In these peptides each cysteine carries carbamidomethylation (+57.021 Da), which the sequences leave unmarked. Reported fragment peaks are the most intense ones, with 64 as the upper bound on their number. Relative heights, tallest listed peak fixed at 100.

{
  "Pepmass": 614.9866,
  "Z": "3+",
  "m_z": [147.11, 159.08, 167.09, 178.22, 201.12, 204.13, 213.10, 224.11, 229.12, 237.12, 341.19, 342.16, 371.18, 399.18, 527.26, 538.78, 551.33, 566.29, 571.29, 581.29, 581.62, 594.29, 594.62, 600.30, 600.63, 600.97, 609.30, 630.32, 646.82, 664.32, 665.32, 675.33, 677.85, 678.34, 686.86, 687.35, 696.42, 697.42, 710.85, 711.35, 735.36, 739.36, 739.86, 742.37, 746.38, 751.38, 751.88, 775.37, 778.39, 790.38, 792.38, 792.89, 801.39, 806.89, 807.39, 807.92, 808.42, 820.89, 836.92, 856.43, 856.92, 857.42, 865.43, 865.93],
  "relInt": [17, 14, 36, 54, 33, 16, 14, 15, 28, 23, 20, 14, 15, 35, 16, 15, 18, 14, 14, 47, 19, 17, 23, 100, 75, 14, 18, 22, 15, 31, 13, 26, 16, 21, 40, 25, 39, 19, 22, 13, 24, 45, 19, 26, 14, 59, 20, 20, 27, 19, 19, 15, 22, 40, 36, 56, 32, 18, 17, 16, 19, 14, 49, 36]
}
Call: NNLKNITTFIENIT(+79.97)K
Estimated confidence: moderate
Not ruled out: NNLKNIT(+79.97)TFIENITK [very low]; NNLKNITT(+79.97)FIENITK [very low]
The peaks do not settle the modification site.
Precursor neutral mass: 1841.938 Da
Marked peaks (best match):
ion	m/z
y1	147.11
y10++	630.32
y11++	687.35
y12++	751.38
y13++	807.92
y14++	865.43
b2	229.12
y10-H3PO4++	581.29
b5-H2O	566.29
a2	201.12
p-H2O+++	609.30

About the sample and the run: Organism(s): Plasmodium berghei anka. The study examines the role of the SKP1/Cullin1/FBXO1 E3 ubiquitin ligase complex across Plasmodium berghei development. These runs are anti-HA co-immunoprecipitations of HA-tagged complex components (for example RBX1, SKP1, FBXO1, FBXL2, CDPK1) from purified gametocytes or ookinetes, compared with untagged wild-type controls, to identify interacting proteins. Experimental condition: strain: ANKA; extract: anti-HA co-immunoprecipitation. Fragment masses are of low resolution, good to about 0.5 m/z.